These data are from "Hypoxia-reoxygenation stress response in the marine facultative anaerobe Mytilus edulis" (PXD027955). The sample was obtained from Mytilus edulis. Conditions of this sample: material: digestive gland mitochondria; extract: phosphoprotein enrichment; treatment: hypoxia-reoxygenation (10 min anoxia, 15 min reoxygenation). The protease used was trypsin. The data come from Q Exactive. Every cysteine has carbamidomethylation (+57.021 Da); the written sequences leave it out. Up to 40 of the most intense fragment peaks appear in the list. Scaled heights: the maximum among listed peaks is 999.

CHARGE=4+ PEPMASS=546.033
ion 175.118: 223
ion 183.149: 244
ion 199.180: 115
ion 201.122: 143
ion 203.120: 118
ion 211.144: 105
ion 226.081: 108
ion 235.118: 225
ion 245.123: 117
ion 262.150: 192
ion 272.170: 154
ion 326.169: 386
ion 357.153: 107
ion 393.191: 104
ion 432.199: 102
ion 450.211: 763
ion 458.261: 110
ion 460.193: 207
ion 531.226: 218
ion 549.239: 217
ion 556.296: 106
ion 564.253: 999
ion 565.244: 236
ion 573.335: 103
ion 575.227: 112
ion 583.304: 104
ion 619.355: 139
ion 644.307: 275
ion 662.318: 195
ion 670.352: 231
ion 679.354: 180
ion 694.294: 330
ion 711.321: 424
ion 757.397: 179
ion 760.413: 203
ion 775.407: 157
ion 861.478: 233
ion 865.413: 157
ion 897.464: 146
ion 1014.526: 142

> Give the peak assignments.
175.118,y1
262.150,y2
393.191,y3
450.211,y4
564.253,y5
711.321,y6
549.239,b5
662.318,b6
775.407,b7
679.354,b12++
245.123,y2-NH3
432.199,y4-H2O
694.294,y6-NH3
226.081,b2-H2O
460.193,b4-H2O
531.226,b5-H2O
644.307,b6-H2O
757.397,b7-H2O
1014.526,b9-H2O
556.296,b10-H2O++
670.352,b12-H2O++
183.149,internal-PI-CO
211.144,internal-PI
235.118,internal-PH
326.169,internal-PID

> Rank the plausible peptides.
- ENPHAIIKEPIDIFNGMSR (prob. 0.99)

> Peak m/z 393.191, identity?
m/z 393.191 is assigned as y3, that is, the last 3 residues (MSR), charge 1+.